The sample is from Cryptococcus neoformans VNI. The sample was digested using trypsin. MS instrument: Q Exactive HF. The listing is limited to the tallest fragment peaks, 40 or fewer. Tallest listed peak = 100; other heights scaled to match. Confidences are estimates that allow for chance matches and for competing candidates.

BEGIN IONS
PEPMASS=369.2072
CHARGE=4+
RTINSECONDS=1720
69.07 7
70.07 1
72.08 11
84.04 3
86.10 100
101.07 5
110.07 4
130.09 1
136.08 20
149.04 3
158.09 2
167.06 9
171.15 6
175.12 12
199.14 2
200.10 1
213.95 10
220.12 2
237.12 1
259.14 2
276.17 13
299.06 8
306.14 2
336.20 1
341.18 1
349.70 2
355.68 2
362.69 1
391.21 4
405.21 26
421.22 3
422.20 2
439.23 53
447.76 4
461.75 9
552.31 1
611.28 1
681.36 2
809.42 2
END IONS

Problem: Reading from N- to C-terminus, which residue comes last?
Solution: R, arginine.

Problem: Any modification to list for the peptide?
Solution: No reportable modification.

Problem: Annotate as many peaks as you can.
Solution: 175.12 -> y1; 276.17 -> y2; 439.23 -> y3; 220.12 -> y3 2+; 552.31 -> y4; 199.14 -> b2; 336.20 -> b3; 681.36 -> b6; 341.18 -> b6 2+; 809.42 -> b7; 405.21 -> b7 2+; 461.75 -> b8 2+; 158.09 -> y1-NH3; 259.14 -> y2-NH3; 421.22 -> y3-H2O; 422.20 -> y3-NH3; 171.15 -> a2; 200.10 -> int AQ; 72.08 -> Imm-V; 84.04 -> Imm-Q-NH3; 86.10 -> Imm-L/I; 101.07 -> Imm-Q; 110.07 -> Imm-H; 136.08 -> Imm-Y

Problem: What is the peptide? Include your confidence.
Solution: VVHHHAQLIYTR
ID confidence: very high, 99%
Competing matches: none in contention